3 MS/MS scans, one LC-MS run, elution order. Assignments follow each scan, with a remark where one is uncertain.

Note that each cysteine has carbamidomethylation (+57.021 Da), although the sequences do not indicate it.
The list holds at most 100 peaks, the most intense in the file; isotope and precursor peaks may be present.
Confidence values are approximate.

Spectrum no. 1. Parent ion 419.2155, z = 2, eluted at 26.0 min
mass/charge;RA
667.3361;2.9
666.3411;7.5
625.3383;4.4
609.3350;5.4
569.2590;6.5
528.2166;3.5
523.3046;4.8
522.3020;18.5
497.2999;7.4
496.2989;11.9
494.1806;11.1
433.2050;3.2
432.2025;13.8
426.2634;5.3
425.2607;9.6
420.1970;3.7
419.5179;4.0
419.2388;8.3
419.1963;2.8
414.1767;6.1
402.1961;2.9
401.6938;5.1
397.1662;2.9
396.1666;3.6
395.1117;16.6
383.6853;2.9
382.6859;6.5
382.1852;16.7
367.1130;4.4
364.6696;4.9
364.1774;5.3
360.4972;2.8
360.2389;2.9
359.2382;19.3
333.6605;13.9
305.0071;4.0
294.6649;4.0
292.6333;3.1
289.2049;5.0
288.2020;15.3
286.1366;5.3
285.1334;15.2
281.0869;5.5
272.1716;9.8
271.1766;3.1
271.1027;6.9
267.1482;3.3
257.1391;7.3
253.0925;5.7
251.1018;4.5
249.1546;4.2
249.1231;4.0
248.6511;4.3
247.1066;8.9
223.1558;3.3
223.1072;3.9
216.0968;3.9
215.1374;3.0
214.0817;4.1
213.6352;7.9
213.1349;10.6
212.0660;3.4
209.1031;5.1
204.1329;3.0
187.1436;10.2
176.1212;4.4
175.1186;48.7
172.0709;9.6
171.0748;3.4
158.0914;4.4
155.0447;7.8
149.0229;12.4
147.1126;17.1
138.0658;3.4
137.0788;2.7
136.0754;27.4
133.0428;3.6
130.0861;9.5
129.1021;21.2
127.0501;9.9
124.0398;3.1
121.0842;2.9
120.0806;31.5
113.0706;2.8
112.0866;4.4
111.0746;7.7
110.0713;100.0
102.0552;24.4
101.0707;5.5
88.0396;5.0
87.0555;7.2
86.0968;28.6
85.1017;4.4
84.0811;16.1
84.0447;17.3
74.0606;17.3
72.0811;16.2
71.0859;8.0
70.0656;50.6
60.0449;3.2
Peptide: GNGSYAIR [probable, 90%]
Modifications: none
Calculated monoisotopic mass: 836.4141 Da
Intensity explained: 26%
Matched peaks: 60.0449 -> immonium S, 86.0968 -> immonium L/I, 87.0555 -> immonium N, 112.0866 -> immonium R-NH3, 136.0754 -> immonium Y, 137.0788 -> immonium Y isotope, 155.0447 -> b2-NH3, 158.0914 -> y1-NH3, 172.0709 -> b2, 175.1186 -> y1, 176.1212 -> y1 isotope, 212.0660 -> b3-NH3, 271.1766 -> y2-NH3, 288.2020 -> y2, 289.2049 -> y2 isotope, 359.2382 -> y3, 360.2389 -> y3 isotope, 382.1852 -> y7-NH3++, 382.6859 -> y7-NH3++ isotope, 522.3020 -> y4, 523.3046 -> y4 isotope, 609.3350 -> y5

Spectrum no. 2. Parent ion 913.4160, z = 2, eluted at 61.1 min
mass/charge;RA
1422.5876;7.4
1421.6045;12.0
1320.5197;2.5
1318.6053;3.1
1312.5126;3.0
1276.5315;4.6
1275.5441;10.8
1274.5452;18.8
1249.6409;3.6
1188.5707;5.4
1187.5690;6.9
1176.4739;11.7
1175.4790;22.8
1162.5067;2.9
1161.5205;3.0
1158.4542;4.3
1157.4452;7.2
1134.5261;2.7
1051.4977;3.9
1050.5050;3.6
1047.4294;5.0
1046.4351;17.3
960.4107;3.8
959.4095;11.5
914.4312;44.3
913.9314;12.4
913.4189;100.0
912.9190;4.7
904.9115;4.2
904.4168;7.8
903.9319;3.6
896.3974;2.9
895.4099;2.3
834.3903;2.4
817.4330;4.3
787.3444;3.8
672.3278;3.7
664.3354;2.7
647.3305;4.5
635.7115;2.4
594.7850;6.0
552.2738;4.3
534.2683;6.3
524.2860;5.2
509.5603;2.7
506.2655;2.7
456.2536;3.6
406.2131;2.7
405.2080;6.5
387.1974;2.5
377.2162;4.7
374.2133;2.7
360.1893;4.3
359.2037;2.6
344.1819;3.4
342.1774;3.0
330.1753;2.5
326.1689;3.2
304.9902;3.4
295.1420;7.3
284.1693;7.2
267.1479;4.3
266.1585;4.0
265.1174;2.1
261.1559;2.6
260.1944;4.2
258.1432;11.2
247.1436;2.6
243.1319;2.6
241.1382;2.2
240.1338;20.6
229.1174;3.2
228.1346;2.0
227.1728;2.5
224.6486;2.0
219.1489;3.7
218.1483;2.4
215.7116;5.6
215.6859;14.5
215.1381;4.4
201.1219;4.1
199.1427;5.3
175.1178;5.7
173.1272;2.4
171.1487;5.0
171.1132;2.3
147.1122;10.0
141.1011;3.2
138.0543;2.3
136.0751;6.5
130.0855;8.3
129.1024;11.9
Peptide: unknown

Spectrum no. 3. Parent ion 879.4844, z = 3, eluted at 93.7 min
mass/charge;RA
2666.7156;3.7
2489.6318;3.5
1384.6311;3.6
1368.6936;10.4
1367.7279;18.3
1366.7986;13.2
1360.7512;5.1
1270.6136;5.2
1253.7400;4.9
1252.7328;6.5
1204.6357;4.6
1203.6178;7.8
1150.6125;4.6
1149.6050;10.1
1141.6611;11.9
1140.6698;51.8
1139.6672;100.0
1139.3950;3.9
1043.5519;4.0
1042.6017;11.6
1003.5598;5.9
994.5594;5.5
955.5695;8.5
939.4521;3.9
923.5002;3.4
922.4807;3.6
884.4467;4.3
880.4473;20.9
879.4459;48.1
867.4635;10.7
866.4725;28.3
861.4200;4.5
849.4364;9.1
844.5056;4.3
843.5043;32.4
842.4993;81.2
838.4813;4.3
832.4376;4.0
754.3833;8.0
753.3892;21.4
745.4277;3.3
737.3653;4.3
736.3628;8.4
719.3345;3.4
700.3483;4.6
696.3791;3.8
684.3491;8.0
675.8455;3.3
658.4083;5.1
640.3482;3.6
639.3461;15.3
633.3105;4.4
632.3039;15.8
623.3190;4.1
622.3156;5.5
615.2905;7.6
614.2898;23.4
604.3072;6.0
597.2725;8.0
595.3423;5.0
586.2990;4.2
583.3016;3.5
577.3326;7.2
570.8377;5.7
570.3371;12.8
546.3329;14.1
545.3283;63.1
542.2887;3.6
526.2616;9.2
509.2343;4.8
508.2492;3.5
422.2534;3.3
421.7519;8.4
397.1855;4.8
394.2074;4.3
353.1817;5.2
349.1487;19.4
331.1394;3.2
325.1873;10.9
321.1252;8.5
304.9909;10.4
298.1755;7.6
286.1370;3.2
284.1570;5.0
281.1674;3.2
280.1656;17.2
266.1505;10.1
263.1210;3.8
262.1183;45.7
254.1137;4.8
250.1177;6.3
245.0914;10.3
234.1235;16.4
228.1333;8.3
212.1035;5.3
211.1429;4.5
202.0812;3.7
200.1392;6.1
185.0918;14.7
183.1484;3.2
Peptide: NFSPSVPNLSNINLPSLPSLPTSIK [probable, 90%]
Modifications: none
Calculated monoisotopic mass: 2635.4221 Da
Intensity explained: 63%
Matched peaks: 183.1484 -> LP-CO internal, 185.0918 -> SP internal, 200.1392 -> NL-CO internal, 202.0812 -> SN internal, 211.1429 -> LP internal, 212.1035 -> PN internal, 228.1333 -> NL internal, 234.1235 -> a2, 245.0914 -> b2-NH3, 262.1183 -> b2, 263.1210 -> b2 isotope, 280.1656 -> LPS-H2O internal, 281.1674 -> LPS-H2O internal isotope, 286.1370 -> PTS internal, 298.1755 -> LPS internal, 325.1873 -> PNL internal, 331.1394 -> b3-H2O, 349.1487 -> b3, 421.7519 -> y8++, 422.2534 -> y8++ isotope, 526.2616 -> PNLSN internal, 545.3283 -> y5, 546.3329 -> y5 isotope, 570.3371 -> y11++, 570.8377 -> y11++ isotope, 595.3423 -> PSLPSL internal, 604.3072 -> a6, 614.2898 -> b6-H2O, 615.2905 -> b6-H2O isotope, 632.3039 -> b6, 633.3105 -> b6 isotope, 639.3461 -> PNLSNI internal, 640.3482 -> PNLSNI internal isotope, 658.4083 -> y6, 842.4993 -> y8, 843.5043 -> y8 isotope, 844.5056 -> y8 2nd isotope, 939.4521 -> b9-NH3, 955.5695 -> y9, 994.5594 -> y19-NH3++, 1042.6017 -> y10, 1139.6672 -> y11, 1140.6698 -> y11 isotope, 1252.7328 -> y12, 1253.7400 -> y12 isotope, 1366.7986 -> y13

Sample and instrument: The protease here was trypsin. Spectra were recorded on Q Exactive HF-X using HCD fragmentation.